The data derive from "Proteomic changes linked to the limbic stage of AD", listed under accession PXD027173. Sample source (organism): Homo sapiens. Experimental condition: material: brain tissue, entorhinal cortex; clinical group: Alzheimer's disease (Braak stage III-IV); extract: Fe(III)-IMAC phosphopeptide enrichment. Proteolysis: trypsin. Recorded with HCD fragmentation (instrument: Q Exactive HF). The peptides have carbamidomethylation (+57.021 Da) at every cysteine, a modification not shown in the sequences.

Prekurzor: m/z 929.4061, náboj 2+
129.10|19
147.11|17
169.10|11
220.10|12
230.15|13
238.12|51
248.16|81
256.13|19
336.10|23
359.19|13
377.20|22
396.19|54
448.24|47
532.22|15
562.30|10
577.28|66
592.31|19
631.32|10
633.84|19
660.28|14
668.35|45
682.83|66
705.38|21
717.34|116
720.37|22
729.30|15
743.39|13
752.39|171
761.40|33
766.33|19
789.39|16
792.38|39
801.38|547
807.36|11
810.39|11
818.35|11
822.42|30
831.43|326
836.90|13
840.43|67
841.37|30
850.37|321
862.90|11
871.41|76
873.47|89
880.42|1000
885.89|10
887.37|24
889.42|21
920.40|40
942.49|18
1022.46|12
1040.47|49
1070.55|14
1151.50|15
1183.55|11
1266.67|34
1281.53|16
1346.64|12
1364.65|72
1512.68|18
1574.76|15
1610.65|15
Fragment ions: 147.11 = y1 +K | 248.16 = y2 +T | 377.20 = y3 +E | 448.24 = y4 +A | 577.28 = y5 +E | 705.38 = y6 +K | 873.47 = y8 +PA | 1040.47 = y9 +S[Phospho] | 1364.65 = y12 +PVQ | 682.83 = y12²⁺ | 766.33 = y13²⁺ +S[Phospho] | 850.37 = y15²⁺ +PA | 885.89 = y16²⁺ +A | 256.13 = b3 +SAP | 818.35 = b8 | 1281.53 = b12 | 1610.65 = b15 +EAE | 129.10 = y1-H2O | 230.15 = y2-H2O | 359.19 = y3-H2O | 942.49 = y9-H3PO4 | 1022.46 = y9-H2O | 1070.55 = y10-H3PO4 | 1151.50 = y10-NH3 | 1266.67 = y12-H3PO4 | 1346.64 = y12-H2O | 633.84 = y12-H3PO4²⁺ | 717.34 = y13-H3PO4²⁺ | 801.38 = y15-H3PO4²⁺ | 841.37 = y15-H2O²⁺ | 836.90 = y16-H3PO4²⁺ | 238.12 = b3-H2O | 396.19 = b5-H3PO4 | 592.31 = b7-H3PO4 | 720.37 = b8-H3PO4 | 887.37 = b9-H3PO4 | 1183.55 = b12-H3PO4 | 1512.68 = b15-H3PO4 | 807.36 = b16-H3PO4²⁺ | 880.42 = precursor-H3PO4²⁺ | 920.40 = precursor-H2O²⁺ | 169.10 = int. AP | 336.10 = int. PAS[Phospho] | 532.22 = int. PAS[Phospho]PV | 660.28 = int. PAS[Phospho]PVQ
Possible peptides:
1. SAPAS[Phospho]PVQS[Phospho]PAKEAETK	near certain
PTMs: phosphorylation on S5 and phosphorylation on S9
Molecular formula: C72H122N20O33P2
Precursor error: +1.0 ppm
Organism: Homo sapiens
Measured neutral mass: 1856.798 Da